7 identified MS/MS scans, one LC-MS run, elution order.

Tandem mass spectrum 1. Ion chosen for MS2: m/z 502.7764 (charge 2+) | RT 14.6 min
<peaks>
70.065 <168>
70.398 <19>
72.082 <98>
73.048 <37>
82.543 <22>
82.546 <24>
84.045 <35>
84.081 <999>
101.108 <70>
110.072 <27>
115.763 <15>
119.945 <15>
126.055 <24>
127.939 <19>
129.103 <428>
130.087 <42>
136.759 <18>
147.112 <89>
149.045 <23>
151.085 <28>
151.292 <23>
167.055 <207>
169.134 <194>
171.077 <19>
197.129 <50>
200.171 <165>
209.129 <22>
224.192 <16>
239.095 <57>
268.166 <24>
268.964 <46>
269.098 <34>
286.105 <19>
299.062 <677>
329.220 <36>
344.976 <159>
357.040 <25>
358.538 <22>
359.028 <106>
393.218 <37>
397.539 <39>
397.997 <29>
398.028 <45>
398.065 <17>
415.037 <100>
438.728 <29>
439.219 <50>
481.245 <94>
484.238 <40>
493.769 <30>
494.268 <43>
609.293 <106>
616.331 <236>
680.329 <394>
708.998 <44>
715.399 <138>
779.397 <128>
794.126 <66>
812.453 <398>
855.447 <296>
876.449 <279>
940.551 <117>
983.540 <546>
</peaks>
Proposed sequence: KPVATDM[Oxidation]VK
Confidence: confident, 99%
Precursor error: +1.0 ppm
Cleavages seen: 6 of 8
Order not fixed by the main ion series: T5-D6, M7-V8
Ion assignments: 70.065 is imm P; 72.082 is imm V; 84.081 is imm K-NH3; 101.108 is a1; 129.103 is y1-H2O; 130.087 is y1-NH3; 147.112 is y1; 209.129 is b2-NH3; 268.166 is int PVA; 329.220 is y3-CH4SO; 393.218 is y3; 438.728 is y8 2+; 484.238 is int PVATD; 493.769 is precursor-H2O 2+; 494.268 is precursor-NH3 2+; 609.293 is y5; 616.331 is y6-CH4SO; 680.329 is y6; 715.399 is y7-CH4SO; 779.397 is y7; 812.453 is y8-CH4SO; 876.449 is y8

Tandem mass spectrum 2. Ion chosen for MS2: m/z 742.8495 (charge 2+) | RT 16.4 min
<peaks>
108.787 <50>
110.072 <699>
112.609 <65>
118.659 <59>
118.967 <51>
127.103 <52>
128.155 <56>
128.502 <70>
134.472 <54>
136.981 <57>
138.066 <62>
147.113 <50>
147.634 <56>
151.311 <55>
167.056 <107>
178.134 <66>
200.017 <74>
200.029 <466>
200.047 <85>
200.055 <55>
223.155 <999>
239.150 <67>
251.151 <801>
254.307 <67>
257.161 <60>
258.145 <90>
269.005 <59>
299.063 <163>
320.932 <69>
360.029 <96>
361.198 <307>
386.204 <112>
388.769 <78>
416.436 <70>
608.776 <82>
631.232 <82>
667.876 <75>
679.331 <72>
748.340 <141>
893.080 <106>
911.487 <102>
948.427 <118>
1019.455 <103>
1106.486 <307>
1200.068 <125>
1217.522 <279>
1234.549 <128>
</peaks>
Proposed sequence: HLQSAAENC[Carbamidomethyl]AQQK
Confidence: confident, 99%
Precursor error: +0.5 ppm
Cleavages seen: 6 of 12
Order not fixed by the main ion series: H1-L2, A6-E7, N8-Q12
Ion assignments: 110.072 is imm H; 147.113 is y1; 223.155 is a2; 251.151 is b2; 257.161 is y2-H2O; 258.145 is y2-NH3; 361.198 is b3-H2O; 386.204 is y3-NH3; 608.776 is y11-H2O 2+; 748.340 is y6; 948.427 is y8; 1019.455 is y9; 1106.486 is y10; 1217.522 is y11-NH3; 1234.549 is y11

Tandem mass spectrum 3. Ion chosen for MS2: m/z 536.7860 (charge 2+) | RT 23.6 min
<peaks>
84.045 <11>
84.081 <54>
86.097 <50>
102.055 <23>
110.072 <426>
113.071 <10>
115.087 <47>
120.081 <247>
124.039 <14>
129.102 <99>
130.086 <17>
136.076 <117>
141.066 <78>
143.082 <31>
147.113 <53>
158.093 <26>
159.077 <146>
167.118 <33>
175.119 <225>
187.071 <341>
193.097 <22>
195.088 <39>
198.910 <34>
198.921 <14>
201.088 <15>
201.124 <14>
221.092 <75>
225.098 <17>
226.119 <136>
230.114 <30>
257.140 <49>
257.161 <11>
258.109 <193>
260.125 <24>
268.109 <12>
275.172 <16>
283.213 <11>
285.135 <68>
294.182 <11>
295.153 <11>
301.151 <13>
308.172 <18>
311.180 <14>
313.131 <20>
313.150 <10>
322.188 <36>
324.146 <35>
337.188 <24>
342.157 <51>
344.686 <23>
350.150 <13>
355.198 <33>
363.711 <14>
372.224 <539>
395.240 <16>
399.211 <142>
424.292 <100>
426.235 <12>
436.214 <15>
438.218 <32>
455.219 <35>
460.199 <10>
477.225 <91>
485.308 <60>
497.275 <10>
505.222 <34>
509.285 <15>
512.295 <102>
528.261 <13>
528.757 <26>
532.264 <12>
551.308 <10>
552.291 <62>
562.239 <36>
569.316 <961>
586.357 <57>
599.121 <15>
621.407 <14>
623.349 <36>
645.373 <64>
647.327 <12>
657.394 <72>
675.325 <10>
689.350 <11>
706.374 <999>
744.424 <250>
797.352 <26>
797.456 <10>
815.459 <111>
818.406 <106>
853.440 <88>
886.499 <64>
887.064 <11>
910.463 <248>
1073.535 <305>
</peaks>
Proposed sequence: GEAASATLPQK
Confidence: confident, 99%
Precursor error: +1.3 ppm
Cleavages seen: 9 of 10
Order not fixed by the main ion series: G1-E2
Ion assignments: 84.045 is imm E-H2O; 84.081 is imm K-NH3; 86.097 is imm L/I; 102.055 is imm E; 129.102 is y1-H2O; 130.086 is y1-NH3; 147.113 is y1; 159.077 is a2; 187.071 is b2; 230.114 is a3; 257.161 is y2-H2O; 258.109 is b3; 260.125 is int SAT; 275.172 is y2; 301.151 is int AASA; 355.198 is y3-NH3; 363.711 is y7-H2O 2+; 372.224 is y3; 485.308 is y4; 586.357 is y5; 657.394 is y6; 744.424 is y7; 797.456 is y8-H2O; 815.459 is y8; 886.499 is y9
Looks chimeric with: YGFHGISHR (2+, m/z 537.27): 175.119 is y1; 221.092 is b2; 399.211 is y3; 505.222 is b4; 512.295 is y4; 562.239 is b5; 569.316 is y5; 675.325 is b6; 706.374 is y6; 853.440 is y7; 910.463 is y8

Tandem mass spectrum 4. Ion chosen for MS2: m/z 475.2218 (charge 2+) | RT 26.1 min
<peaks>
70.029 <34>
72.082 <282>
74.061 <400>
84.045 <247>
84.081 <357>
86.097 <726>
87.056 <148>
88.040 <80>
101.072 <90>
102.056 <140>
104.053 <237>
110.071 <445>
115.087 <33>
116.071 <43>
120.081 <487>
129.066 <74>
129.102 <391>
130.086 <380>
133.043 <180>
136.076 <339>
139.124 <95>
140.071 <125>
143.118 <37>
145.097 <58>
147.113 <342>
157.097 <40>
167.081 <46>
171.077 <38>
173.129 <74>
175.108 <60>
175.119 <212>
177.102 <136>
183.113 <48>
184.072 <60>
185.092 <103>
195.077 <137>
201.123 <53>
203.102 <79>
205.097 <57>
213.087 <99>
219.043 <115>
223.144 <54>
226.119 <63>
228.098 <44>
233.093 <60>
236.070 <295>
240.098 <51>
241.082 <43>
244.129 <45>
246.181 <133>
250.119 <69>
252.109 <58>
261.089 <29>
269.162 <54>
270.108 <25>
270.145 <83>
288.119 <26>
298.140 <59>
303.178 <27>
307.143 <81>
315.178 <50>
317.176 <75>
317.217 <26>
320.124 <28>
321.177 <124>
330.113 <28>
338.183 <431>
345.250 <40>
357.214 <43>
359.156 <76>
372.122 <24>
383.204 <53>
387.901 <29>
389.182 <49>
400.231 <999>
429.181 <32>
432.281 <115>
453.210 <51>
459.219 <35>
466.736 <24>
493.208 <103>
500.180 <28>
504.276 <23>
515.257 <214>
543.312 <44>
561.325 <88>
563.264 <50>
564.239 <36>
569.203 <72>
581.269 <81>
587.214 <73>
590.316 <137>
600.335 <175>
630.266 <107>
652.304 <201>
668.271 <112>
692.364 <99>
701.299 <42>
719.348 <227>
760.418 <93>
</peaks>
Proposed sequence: ETGFDPQR
Confidence: confident, 99%
Precursor error: -1.1 ppm
Cleavages seen: 6 of 7
Order not fixed by the main ion series: E1-T2
Ion assignments: 74.061 is imm T; 84.045 is imm E-H2O; 88.040 is imm D; 101.072 is imm Q; 102.056 is a1; 120.081 is imm F; 175.119 is y1; 203.102 is a2; 213.087 is b2-H2O; 270.108 is b3-H2O; 288.119 is b3; 303.178 is y2; 320.124 is int GFD; 383.204 is y3-NH3; 400.231 is y3; 515.257 is y4; 719.348 is y6

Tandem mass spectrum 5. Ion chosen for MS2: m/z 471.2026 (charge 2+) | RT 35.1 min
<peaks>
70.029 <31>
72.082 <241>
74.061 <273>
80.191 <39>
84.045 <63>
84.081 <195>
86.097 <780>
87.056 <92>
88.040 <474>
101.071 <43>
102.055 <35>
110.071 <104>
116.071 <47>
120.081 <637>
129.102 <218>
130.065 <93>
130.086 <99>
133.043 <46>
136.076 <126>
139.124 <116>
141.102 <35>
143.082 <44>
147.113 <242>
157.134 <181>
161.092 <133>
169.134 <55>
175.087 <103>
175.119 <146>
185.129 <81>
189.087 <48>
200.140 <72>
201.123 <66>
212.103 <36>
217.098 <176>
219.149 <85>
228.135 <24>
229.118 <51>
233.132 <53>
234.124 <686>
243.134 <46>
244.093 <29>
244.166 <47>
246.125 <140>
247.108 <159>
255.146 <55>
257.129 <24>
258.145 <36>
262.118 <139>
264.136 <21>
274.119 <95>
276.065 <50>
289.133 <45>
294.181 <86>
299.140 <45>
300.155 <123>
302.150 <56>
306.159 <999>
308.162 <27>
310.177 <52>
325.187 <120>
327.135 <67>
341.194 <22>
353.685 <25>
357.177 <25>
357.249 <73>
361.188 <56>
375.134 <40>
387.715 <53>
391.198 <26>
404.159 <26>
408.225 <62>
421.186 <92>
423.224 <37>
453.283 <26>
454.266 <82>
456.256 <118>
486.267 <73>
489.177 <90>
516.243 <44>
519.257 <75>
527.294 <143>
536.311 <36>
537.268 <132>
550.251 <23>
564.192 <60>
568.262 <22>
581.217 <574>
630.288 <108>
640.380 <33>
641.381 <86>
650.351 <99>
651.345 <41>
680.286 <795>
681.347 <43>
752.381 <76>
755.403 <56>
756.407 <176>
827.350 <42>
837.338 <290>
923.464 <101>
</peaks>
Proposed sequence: NFVC[Carbamidomethyl]DMR
Confidence: confident, 99%
Precursor error: +1.2 ppm
Cleavages seen: 6 of 6
Order not fixed by the main ion series: none
Ion assignments: 72.082 is imm V; 87.056 is a1; 88.040 is imm D; 120.081 is imm F; 133.043 is imm C(cam); 175.119 is y1; 234.124 is a2; 262.118 is b2; 289.133 is y2-NH3; 306.159 is y2; 361.188 is b3; 375.134 is int VC[Carbamidomethyl]D; 404.159 is y3-NH3; 421.186 is y3; 564.192 is y4-NH3; 581.217 is y4; 680.286 is y5; 827.350 is y6
Looks chimeric with: ALDIAPSPR (2+, m/z 470.27): 185.129 is b2; 300.155 is b3; 456.256 is y4; 527.294 is y5; 640.380 is y6; 755.403 is y7

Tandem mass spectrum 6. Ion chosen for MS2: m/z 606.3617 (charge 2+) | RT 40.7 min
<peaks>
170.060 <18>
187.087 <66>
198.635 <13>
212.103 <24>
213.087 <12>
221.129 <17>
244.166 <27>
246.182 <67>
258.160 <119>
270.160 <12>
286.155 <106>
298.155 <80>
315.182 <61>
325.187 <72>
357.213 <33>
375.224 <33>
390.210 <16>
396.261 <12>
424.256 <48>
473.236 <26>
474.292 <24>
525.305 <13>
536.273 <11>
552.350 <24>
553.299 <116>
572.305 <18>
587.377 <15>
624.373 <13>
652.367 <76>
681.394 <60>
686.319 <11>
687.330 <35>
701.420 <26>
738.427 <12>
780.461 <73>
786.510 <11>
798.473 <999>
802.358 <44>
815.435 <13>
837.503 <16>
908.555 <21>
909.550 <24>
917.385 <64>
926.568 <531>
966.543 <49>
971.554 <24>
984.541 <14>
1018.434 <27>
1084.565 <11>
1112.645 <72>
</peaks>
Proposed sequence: VWKPNLVEVK
Confidence: confident, 99%
Precursor error: +1.2 ppm
Cleavages seen: 8 of 9
Order not fixed by the main ion series: V9-K10
Ion assignments: 212.103 is int PN; 246.182 is y2; 258.160 is a2; 286.155 is b2; 315.182 is int WK; 325.187 is int PNL; 357.213 is y3-H2O; 375.224 is y3; 424.256 is int PNLV; 474.292 is y4; 553.299 is int PNLVE; 587.377 is y5; 652.367 is int PNLVEV; 701.420 is y6; 738.427 is b6; 780.461 is y7-H2O; 798.473 is y7; 837.503 is b7; 908.555 is y8-H2O; 909.550 is y8-NH3; 926.568 is y8; 966.543 is b8; 1112.645 is y9

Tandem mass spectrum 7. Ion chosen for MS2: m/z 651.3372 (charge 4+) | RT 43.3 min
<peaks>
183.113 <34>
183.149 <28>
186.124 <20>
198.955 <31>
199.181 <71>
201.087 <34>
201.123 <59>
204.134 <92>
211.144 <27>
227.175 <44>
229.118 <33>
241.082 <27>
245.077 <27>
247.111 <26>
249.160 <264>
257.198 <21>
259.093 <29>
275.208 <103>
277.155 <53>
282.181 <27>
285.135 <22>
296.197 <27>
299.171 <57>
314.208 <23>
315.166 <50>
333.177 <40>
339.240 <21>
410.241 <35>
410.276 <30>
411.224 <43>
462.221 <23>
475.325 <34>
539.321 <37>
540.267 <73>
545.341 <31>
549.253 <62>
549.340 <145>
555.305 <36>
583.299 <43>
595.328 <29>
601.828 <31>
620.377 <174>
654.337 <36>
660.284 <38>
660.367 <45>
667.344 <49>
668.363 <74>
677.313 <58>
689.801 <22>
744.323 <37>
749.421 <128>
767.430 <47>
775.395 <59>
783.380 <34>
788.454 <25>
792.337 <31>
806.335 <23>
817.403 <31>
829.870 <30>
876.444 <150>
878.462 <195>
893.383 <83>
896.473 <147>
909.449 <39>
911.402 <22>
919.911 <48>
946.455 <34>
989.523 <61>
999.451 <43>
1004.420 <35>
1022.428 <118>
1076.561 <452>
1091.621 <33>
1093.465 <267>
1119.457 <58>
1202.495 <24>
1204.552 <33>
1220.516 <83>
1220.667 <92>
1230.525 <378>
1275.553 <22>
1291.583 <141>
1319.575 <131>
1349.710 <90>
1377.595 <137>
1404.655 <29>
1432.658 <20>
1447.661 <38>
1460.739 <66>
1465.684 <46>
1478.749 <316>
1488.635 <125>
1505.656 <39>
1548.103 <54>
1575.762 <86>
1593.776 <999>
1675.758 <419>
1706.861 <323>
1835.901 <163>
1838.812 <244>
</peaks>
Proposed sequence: EVKPLAEEIDEEERFPSETVKK
Confidence: confident, 99%
Precursor error: +0.9 ppm
Cleavages seen: 11 of 21
Order not fixed by the main ion series: E1-V2, K3-E7, R14-F15, P16-E18, T19-V20
Ion assignments: 201.123 is a2; 229.118 is b2; 257.198 is y2-H2O; 275.208 is y2; 282.181 is int PLA; 339.240 is int KPL; 410.276 is int KPLA; 411.224 is int PLAE; 475.325 is y4; 540.267 is int PLAEE; 549.340 is b5-H2O; 601.828 is y10-H2O 2+; 620.377 is b6-H2O; 749.421 is b7-H2O; 767.430 is b7; 788.454 is y7; 878.462 is b8-H2O; 896.473 is b8; 909.449 is y15-H2O 2+; 1091.621 is y9; 1220.667 is y10; 1349.710 is y11; 1460.739 is y12-H2O; 1478.749 is y12; 1575.762 is y13-H2O; 1593.776 is y13; 1706.861 is y14; 1835.901 is y15
Looks chimeric with: IYGIQFHAETDQSEEGK (3+, m/z 651.31): 204.134 is y2; 277.155 is b2; 333.177 is y3; 462.221 is y4; 549.253 is y5; 677.313 is y6; 792.337 is y7; 893.383 is y8; 1022.428 is y9; 1093.465 is y10; 1230.525 is y11; 1377.595 is y12; 1505.656 is y13; 1675.758 is y15; 1838.812 is y16

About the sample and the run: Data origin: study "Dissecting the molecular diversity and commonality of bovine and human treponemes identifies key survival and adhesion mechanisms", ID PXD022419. Digest: trypsin. The instrument used was Q Exactive.